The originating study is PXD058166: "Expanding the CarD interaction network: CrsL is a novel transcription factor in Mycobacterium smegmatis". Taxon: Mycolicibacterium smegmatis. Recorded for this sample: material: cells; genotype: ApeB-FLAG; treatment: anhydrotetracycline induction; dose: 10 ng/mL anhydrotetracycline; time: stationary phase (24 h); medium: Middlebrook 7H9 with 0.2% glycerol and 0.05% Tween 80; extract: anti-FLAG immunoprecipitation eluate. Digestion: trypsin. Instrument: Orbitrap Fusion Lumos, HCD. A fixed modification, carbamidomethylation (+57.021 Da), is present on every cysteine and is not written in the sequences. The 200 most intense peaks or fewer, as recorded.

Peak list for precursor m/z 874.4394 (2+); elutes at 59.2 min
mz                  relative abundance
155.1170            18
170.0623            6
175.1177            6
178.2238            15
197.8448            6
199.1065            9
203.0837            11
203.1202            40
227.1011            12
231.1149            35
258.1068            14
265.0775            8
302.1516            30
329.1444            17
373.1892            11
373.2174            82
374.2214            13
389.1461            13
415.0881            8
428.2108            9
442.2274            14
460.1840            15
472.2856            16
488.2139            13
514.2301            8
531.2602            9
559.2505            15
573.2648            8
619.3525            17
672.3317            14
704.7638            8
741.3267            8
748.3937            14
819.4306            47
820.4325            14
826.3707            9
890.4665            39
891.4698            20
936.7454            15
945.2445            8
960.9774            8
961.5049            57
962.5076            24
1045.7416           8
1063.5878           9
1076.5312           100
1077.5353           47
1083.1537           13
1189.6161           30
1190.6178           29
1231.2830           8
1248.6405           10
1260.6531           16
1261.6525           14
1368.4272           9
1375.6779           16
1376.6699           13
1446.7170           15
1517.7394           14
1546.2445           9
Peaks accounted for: y1 = 175.1177 | internal-PT = 199.1065 | internal-MA = 203.0837 | a2 = 203.1202 | b2 = 231.1149 | internal-AAD = 258.1068 | b3 = 302.1516 | internal-AADA = 329.1444 | b4 = 373.1892 | y3 = 373.2174 | y3 isotope = 374.2214 | internal-MAAD = 389.1461 | y4 = 472.2856 | b5 = 488.2139 | a6 = 531.2602 | b6 = 559.2505 | y5 = 619.3525 | b7 = 672.3317 | y6 = 748.3937 | y7 = 819.4306 | y7 isotope = 820.4325 | y8 = 890.4665 | y8 isotope = 891.4698 | y9 = 961.5049 | y9 isotope = 962.5076 | y10 = 1076.5312 | y10 isotope = 1077.5353 | y11 = 1189.6161 | y11 isotope = 1190.6178 | y12 = 1260.6531 | y12 isotope = 1261.6525 | y13 = 1375.6779 | y13 isotope = 1376.6699 | y14 = 1446.7170 | y15 = 1517.7394
Possible sequences: {"VMAADAIDAAAEFVPTR": 0.99}
Formula: C76H122N20O25S
Calculated mass: 1746.8611 Da
Mass error: +1.8 ppm
Backbone bonds with an ion: 14 of 16
From protein: Glycerol-3-phosphate dehydrogenase (MSMEG_1736, A0QT70)
Taxon: Mycolicibacterium smegmatis
Order not fixed by the main ion series: V1-M2, P15-T16